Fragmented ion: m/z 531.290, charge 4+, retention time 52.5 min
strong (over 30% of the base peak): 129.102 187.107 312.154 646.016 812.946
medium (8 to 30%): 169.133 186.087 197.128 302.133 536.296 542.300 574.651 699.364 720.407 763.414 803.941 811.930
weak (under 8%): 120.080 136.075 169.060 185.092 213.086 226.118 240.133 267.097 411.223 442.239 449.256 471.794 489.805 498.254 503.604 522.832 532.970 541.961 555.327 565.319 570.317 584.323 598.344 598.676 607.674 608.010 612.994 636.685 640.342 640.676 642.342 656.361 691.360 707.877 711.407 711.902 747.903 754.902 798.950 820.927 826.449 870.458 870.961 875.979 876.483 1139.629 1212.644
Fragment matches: y2 = 187.107, y3 = 302.133, y5 = 498.254, b2 = 186.087, b4 = 442.239, b5 = 555.327, b7^2+ = 449.256, b9 = 1139.629, b9^2+ = 570.317, b11^2+ = 642.342, b12^2+ = 699.364, b13^2+ = 763.414, b14^2+ = 812.946, b14^3+ = 542.300, b15^3+ = 574.651, b16^3+ = 607.674, b17^3+ = 646.016, b2-17 = 169.060, b13-17^2+ = 754.902, b14-18^2+ = 803.941, int. VP-28 = 169.133, int. DP-28 = 185.092, int. VP = 197.128, int. DP = 213.086, int. PVD = 312.154, int. VPVD = 411.223, b16^3+ isotope = 608.010
Match: GQKQIWRIEGSNKVPVDPA
Estimated confidence: almost certain
Elemental formula: C94H152N28O28; Share of listed intensity explained: 64%; Backbone bonds with an ion: 12 of 18; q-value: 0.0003; Taxon: Homo sapiens; Neutral mass: 2121.131 Da

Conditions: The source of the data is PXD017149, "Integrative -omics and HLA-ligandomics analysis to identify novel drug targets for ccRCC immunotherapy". Organism: Homo sapiens. The sample: material: tumor tissue; clinical group: clear cell renal cell carcinoma; extract: HLA class II peptides (Tü39 and L243 immunoprecipitation). Note that the peptides were measured with no protease digestion. Recorded with HCD fragmentation (instrument: LTQ Orbitrap).